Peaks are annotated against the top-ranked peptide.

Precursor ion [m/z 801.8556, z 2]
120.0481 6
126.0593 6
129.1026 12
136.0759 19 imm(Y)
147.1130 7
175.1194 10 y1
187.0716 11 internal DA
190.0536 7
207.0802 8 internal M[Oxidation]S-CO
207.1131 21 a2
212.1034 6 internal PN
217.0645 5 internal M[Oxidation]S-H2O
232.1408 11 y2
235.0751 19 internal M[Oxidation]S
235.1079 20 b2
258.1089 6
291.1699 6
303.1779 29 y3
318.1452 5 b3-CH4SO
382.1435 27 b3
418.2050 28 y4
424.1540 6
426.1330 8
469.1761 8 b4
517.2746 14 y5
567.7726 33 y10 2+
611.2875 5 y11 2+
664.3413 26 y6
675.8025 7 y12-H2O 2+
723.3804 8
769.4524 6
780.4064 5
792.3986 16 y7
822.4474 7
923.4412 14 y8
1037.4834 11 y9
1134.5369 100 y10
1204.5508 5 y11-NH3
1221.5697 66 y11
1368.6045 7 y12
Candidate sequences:
#1 AYM[Oxidation]SPNMQFVDAGR, confident, 99%
Mods: oxidation on M3 | Elemental formula: C68H103N19O22S2 | Error: -0.0 ppm | Explained intensity: 85% | Cleavages seen: 12 of 13 | Protein: Secretory 24CD, isoform C (Sec24CD, M9PC99) | Residues: 530-543 | Order not shown by the fragments: A1-Y2

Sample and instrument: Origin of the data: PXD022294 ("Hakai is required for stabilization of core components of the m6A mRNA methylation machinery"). Derived from Drosophila melanogaster. For digestion, trypsin was used. The instrument in this experiment was Q Exactive Plus; ions were fragmented by HCD.